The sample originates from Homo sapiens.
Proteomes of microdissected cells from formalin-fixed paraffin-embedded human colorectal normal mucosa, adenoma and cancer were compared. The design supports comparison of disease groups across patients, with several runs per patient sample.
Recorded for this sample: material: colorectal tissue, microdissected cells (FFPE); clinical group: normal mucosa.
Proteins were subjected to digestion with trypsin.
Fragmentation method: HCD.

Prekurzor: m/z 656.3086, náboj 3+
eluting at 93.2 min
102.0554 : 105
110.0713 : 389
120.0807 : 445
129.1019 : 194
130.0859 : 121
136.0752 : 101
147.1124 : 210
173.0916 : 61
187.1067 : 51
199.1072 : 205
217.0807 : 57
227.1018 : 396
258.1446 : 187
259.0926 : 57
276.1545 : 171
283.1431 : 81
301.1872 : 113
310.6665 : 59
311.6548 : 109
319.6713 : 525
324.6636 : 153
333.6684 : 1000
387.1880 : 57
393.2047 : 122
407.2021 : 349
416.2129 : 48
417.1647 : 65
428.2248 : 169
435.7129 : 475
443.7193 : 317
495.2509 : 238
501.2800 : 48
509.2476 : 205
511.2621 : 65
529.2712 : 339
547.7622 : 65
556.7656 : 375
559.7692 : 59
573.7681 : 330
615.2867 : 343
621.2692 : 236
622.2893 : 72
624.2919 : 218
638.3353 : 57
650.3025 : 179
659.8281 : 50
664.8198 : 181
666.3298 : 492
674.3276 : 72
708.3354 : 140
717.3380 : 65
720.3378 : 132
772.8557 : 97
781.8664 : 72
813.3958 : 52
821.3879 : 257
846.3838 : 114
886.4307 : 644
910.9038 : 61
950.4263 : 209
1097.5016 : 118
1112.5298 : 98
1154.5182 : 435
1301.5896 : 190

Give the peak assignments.
102.0554 immonium E | 110.0713 immonium H | 120.0807 immonium F | 129.1019 y1-H2O | 130.0859 y1-NH3 | 147.1124 y1 | 187.1067 internal-VS | 217.0807 internal-SE | 258.1446 y2-H2O | 259.0926 internal-EE | 276.1545 y2 | 324.6636 b6-H2O 2+ | 333.6684 b6 2+ | 387.1880 y3-H2O | 407.2021 b7 2+ | 428.2248 b4 | 435.7129 b8 2+ | 501.2800 a5 | 509.2476 b9 2+ | 511.2621 b5-H2O | 529.2712 b5 | 573.7681 b10 2+ | 615.2867 b11-H2O 2+ | 621.2692 y5 | 624.2919 b11 2+ | 638.3353 a6 | 650.3025 prec-H2O 3+ | 664.8198 b12-H2O 2+ | 666.3298 b6 | 708.3354 b13-H2O 2+ | 717.3380 b13 2+ | 720.3378 y6 | 772.8557 b14-H2O 2+ | 781.8664 b14 2+ | 813.3958 b7 | 821.3879 y7 | 846.3838 b15 2+ | 910.9038 b16 2+ | 950.4263 y8 | 1097.5016 y9 | 1154.5182 y10 | 1301.5896 y11

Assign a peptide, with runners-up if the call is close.
* RAAETHFGFETVSEEEK | very high, 99%

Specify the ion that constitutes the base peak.
That peak, m/z 333.6684, is b6 2+: the first 6 residues (RAAETH), charge 2+.